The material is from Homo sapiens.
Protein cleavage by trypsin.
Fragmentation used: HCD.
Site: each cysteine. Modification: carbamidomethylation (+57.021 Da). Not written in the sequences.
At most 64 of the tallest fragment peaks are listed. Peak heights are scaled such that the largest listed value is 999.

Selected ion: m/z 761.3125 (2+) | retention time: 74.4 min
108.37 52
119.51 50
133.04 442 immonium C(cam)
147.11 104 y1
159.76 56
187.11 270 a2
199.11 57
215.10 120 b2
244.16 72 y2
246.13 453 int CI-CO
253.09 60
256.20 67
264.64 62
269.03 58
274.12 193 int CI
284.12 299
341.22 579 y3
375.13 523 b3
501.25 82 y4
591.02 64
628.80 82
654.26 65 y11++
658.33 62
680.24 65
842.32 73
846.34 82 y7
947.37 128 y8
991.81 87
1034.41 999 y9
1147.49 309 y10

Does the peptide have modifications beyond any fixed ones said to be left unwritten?
Nope.

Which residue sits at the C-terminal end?
K (lysine).

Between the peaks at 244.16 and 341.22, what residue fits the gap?
With a residue mass of 97.05, proline (P) matches the gap of 97.06.

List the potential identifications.
DVCISTDDDCPPK
Confidence: confident
Close rivals: none close

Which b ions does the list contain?
b2 and b3.